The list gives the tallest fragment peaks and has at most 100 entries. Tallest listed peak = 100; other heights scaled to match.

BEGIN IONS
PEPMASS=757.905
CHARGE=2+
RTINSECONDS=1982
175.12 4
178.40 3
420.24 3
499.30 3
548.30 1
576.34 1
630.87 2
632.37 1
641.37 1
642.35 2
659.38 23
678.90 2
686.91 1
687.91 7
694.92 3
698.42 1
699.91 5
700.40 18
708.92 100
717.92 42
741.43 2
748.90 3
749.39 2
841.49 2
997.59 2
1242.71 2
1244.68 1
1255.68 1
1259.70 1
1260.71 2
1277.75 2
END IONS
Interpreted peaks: 175.12: y1, 420.24: b1, 499.30: y8-98^2, 548.30: y8^2, 576.34: b2, 659.38: b3-98, 708.92: prec-98^2, 741.43: y6-17, 748.90: prec-18^2, 749.39: prec-17^2, 841.49: y7-98, 997.59: y8-98, 1242.71: b8-98
Assignment: [TMTpro]-DRT[Phospho]PPLLYR (confidence 99%)
Elemental formula: C59[13C]7H109N16[15N]2O20P
Share of listed intensity explained: 61%
Cleavages seen: 3 of 8
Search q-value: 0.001
Protein match: RNA-binding protein 15 (RBM15, Q96T37)
Measured neutral mass: 1513.795 Da

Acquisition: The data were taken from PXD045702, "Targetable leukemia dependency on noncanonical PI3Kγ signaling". Sample species: Homo sapiens. Sample conditions: extract: phosphopeptide enrichment (Fe-NTA). Peptides were produced with trypsin as the protease. MS instrument: Orbitrap Fusion Lumos | fragmentation: HCD.